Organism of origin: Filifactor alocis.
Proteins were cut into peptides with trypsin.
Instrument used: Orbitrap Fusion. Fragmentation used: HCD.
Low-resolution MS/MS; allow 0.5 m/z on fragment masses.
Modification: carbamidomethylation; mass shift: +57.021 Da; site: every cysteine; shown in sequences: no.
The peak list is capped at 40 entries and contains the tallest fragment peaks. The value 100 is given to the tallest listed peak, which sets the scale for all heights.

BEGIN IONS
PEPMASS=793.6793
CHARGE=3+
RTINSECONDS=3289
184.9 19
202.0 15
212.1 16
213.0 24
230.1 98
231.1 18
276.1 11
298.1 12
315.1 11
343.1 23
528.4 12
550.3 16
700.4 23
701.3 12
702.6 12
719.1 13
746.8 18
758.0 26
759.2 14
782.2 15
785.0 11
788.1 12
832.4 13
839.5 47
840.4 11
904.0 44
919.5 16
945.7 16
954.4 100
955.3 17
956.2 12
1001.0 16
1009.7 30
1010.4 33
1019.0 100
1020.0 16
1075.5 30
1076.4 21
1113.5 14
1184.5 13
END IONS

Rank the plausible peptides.
- DNIETEYDNTAGHSIEENAEK, 0.99

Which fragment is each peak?
mz,ion
1019.0,y18++
954.4,y17++
230.1,b2
839.5,y15++
904.0,y16++
1010.4,y18-H2O++ or y18-NH3++
1075.5,y19++
758.0,y14++
213.0,b2-NH3
343.1,b3
700.4,y13++
919.5,y8
212.1,b2-H2O
202.0,a2
1113.5,y10
832.4,y7
719.1,y6
1184.5,y11
276.1,y2
315.1,a3

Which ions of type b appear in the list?
b2 and b3.

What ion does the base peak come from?
Assignment for m/z 1019.0: y18++, i.e. the last 18 residues (ETEYDNTAGHSIEENAEK), charge 2+.

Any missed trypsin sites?
Missed cleavages: none.

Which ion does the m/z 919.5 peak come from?
At m/z 919.5: y8, corresponding to the last 8 residues (SIEENAEK), charge 1+.